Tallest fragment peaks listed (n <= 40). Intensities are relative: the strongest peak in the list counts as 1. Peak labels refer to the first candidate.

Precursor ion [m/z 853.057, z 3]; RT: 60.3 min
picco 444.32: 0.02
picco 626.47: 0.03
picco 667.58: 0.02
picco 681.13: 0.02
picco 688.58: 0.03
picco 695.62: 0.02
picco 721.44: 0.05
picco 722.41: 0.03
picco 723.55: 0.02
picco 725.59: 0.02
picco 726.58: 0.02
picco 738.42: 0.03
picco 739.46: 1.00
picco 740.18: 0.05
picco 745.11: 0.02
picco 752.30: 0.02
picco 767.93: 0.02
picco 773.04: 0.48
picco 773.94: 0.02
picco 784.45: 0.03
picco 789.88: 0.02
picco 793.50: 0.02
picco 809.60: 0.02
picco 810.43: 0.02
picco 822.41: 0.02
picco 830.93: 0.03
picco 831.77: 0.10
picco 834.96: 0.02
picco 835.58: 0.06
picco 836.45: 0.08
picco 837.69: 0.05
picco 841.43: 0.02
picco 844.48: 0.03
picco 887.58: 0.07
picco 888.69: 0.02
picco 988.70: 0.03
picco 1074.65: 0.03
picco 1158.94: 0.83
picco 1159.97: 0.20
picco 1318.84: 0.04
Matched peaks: 681.13: y12 2+ | 810.43: y15 2+ | 887.58: y17 2+ | 1074.65: y20 2+ | 1158.94: y22 2+ | 773.04: y22 3+ | 784.45: b7
Potential peptides:
1. IQPAC[+57.0215]DVGPTASPHGDLFC[+57.0215]SSQGR (confidence 70%)

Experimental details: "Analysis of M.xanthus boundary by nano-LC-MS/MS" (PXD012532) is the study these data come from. The material is from Myxococcus xanthus DK 1622. Recorded for this sample: strain: DK1622; material: colony cells from interaction zone; medium: CTT agar (1.5%); pairing: wild type with wild type (non-boundary); genotype: wild type. Cleavage enzyme: trypsin. Tandem mass spectra were obtained on LTQ Orbitrap Velos by means of CID fragmentation. Low-resolution MS/MS; allow 0.5 m/z on fragment masses.